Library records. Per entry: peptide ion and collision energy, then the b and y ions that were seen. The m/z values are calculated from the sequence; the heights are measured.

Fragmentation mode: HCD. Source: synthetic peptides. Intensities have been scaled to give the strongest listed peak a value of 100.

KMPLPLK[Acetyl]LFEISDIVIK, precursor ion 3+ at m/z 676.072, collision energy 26
(147.113 : 11) y1+, (359.265 : 10) y3+, (425.765 : 58) b7++, (470.280 : 41) b4+, (482.307 : 43) b8++
(532.305 : 21) y9++, (555.841 : 28) b9++, (620.362 : 28) b10++, (674.408 : 78) y6+, (676.904 : 7) b11++
(680.416 : 20) b6+, (778.969 : 28) y13++, (787.492 : 81) y7+, (850.522 : 51) b7+, (884.037 : 8) y15++
(916.535 : 100) y8+, (963.606 : 45) b8+, (1063.603 : 86) y9+, (1110.674 : 10) b9+, (1176.688 : 38) y10+
(1239.717 : 10) b10+

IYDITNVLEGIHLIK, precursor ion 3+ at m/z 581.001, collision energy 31
(147.113 : 21) y1+, (260.197 : 16) y2+, (277.155 : 21) b2+, (373.281 : 15) y3+, (392.182 : 29) b3+
(510.340 : 24) y4+, (568.345 : 4) y10++, (618.869 : 34) y11++, (675.411 : 18) y12++, (680.445 : 41) y6+
(720.356 : 9) b6+, (732.925 : 48) y13++, (809.488 : 62) y7+, (814.456 : 33) y14++, (819.425 : 12) b7+
(922.572 : 100) y8+, (1021.640 : 25) y9+, (1135.683 : 24) y10+, (1236.731 : 23) y11+

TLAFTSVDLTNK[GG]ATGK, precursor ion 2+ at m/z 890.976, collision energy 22
(204.134 : 20) y2+, (215.139 : 17) b2+, (286.176 : 40) b3+, (305.182 : 26) y3+, (376.219 : 21) y4+
(433.245 : 17) b4+, (534.292 : 19) b5+, (618.357 : 9) y5+, (621.324 : 10) b6+, (674.857 : 12) y12++
(720.393 : 8) b7+, (732.400 : 21) y6+, (748.391 : 52) y13++, (783.910 : 87) y14++, (833.448 : 42) y7+
(835.420 : 19) b8+, (946.532 : 29) y8+, (948.504 : 10) b9+, (1049.551 : 13) b10+, (1061.559 : 100) y9+
(1160.627 : 36) y10+, (1247.659 : 68) y11+, (1348.707 : 55) y12+, (1405.732 : 10) b12+, (1476.769 : 14) b13+
(1495.775 : 16) y13+

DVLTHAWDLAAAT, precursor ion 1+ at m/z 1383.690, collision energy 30
(215.103 : 3) b2+, (328.187 : 4) b3+, (429.234 : 10) b4+, (566.293 : 40) b5+, (637.330 : 100) b6+
(823.410 : 26) b7+, (938.437 : 77) b8+, (955.463 : 11) y9+, (1051.521 : 49) b9+, (1056.511 : 3) y10+
(1122.558 : 46) b10+, (1193.595 : 41) b11+, (1264.632 : 23) b12+

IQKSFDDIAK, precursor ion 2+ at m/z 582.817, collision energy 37
(147.113 : 72) y1+, (218.150 : 71) y2+, (242.150 : 45) b2+, (331.234 : 32) y3+, (370.245 : 3) b3+
(417.703 : 3) b7++, (446.261 : 36) y4+, (457.277 : 6) b4+, (462.245 : 12) y8++, (474.245 : 4) b8++
(526.275 : 2) y9++, (561.288 : 24) y5+, (708.356 : 27) y6+, (719.372 : 2) b6+, (795.388 : 100) y7+
(834.399 : 8) b7+, (923.483 : 75) y8+, (1018.520 : 4) b9+, (1051.542 : 3) y9+

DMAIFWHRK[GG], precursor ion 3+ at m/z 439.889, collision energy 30
(247.075 : 36) b2+, (261.156 : 14) y1+, (277.662 : 8) y3++, (318.112 : 21) b3+, (370.701 : 38) y4++
(417.257 : 24) y2+, (444.235 : 98) y5++, (500.777 : 37) y6++, (536.296 : 100) y7++, (554.316 : 88) y3+
(601.816 : 6) y8++, (740.395 : 89) y4+, (887.464 : 84) y5+